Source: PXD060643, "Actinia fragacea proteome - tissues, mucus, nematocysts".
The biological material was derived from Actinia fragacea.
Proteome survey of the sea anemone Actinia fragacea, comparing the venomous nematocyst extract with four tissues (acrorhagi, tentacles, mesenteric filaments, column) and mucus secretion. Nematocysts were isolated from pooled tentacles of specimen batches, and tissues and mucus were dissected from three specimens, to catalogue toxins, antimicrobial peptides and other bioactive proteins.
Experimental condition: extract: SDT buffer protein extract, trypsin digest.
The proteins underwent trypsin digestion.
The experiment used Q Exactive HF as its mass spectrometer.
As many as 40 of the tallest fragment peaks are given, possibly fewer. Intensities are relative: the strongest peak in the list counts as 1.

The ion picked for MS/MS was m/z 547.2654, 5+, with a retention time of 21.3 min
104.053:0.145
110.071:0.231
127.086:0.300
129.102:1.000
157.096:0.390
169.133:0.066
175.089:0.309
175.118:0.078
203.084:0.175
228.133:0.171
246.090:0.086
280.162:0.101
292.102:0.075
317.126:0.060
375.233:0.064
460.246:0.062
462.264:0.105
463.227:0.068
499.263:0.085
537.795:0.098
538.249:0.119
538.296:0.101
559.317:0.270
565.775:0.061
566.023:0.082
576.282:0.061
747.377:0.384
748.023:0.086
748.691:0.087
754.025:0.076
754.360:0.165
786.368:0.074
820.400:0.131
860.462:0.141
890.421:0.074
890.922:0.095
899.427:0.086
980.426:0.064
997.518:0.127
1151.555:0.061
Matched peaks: {"imm(M)": 104.053, "imm(H)": 110.071, "a2": 129.102, "b2": 157.096, "y1": 175.118, "b3": 228.133, "y5++": 280.162, "y3": 375.233, "y4": 462.264, "internal PVEH": 463.227, "y9++": 499.263, "y5": 559.317, "y7": 747.377, "y21+++": 748.691, "y8": 860.462, "y9": 997.518}
Top candidate: GVAM[Oxidation]NPVEHPHGGGNHQHIGMPSTVR, moderate, 80%